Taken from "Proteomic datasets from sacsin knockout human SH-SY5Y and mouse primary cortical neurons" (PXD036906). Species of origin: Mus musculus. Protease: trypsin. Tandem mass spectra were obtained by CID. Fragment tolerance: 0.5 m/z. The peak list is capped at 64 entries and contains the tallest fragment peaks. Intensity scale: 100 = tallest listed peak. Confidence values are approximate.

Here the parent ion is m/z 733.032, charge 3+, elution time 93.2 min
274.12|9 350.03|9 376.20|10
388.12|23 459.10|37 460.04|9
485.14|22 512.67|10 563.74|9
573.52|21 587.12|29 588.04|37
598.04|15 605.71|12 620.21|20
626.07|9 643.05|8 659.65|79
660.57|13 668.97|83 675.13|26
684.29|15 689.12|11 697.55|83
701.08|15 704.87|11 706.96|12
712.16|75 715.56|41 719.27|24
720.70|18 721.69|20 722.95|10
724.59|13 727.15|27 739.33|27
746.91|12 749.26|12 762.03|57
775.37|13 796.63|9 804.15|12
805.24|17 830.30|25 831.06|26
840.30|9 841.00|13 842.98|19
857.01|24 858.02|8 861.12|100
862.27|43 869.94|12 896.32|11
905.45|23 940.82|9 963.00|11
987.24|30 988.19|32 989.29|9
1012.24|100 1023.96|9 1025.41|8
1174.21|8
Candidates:
1. (tmt)-GPELLTM(ox)W(ox)FGESEANVR: 0.65
Matched peaks: {"274.12": "y2", "388.12": "y3", "459.10": "y4", "460.04": "y4 isotope", "485.14": "a3", "588.04": "y5", "605.71": "y10^2+", "626.07": "b4", "659.65": "b9-H2O^2+", "668.97": "b9^2+", "675.13": "y6", "697.55": "b10^2+", "727.15": "p-H2O^3+", "739.33": "b5", "762.03": "b11^2+", "804.15": "y7", "805.24": "b12^2+", "840.30": "b6", "842.98": "y14^2+", "861.12": "y8", "862.27": "y8 isotope", "869.94": "b13^2+", "905.45": "b14^2+", "987.24": "b7", "1012.24": "b16^2+"}